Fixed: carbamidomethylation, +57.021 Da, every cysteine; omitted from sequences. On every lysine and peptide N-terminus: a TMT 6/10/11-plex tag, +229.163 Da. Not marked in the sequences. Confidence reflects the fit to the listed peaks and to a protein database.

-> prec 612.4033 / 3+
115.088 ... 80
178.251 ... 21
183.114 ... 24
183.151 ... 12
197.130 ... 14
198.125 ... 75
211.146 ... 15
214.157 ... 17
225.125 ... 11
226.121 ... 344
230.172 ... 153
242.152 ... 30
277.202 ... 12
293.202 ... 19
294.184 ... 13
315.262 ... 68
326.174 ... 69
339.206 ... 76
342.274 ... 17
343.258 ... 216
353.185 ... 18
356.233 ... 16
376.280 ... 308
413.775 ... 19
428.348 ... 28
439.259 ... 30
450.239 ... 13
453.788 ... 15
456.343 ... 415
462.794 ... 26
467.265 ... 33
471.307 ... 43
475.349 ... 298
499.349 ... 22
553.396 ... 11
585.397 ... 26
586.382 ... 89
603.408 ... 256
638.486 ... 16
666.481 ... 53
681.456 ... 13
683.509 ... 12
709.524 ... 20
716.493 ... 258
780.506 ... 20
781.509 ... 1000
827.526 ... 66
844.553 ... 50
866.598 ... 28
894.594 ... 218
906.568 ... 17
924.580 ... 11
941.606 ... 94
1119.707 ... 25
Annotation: {"y1": 376.280, "y2": 475.349, "y3": 603.408, "y4": 716.493, "y5": 844.553, "y6": 941.606, "y6(2+)": 471.307, "b1": 343.258, "b2": 456.343, "b3": 553.396, "b4": 666.481, "b5": 781.509, "b6": 894.594, "b8": 1119.707, "y3-H2O": 585.397, "y3-NH3": 586.382, "y5-NH3": 827.526, "y6-NH3": 924.580, "y6-NH3(2+)": 462.794, "a1": 315.262, "a2": 428.348, "a4": 638.486, "a6": 866.598, "LP-CO internal": 183.151, "PQ-CO internal": 198.125, "LP internal": 211.146, "QL-CO internal": 214.157, "PQ internal": 226.121, "QL internal": 242.152, "PLD internal": 326.174, "IPQ internal": 339.206, "LPLD internal": 439.259, "PQLQ internal": 467.265, "cleaved tag": 230.172}
Best hit: ILPLDIPQLQVK
Est. probability: 99%
Other contenders: -
Elemental formula: C81[13C]8H153N17[15N]2O21; Calculated mass: 1834.1698 Da; Error: +10.0 ppm; Matched intensity: 92%; Bonds covered: 11 of 11; From protein: UDP-N-acetylmuramoyl-L-alanyl-D-glutamate--2,6-diaminopimelate ligase (murE, B8FT61); Taxon: Desulfitobacterium hafniense; Neutral mass: 1834.188 Da; Order not fixed by the main ion series: none

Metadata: The sample material stems from Desulfitobacterium hafniense DCB-2. The sample: strain: DCB-2; material: cells; extract: OFF-Gel peptide fraction; fraction: 07. Digestion enzyme: trypsin. Tandem mass spectra were obtained on Orbitrap Fusion Lumos by means of HCD fragmentation.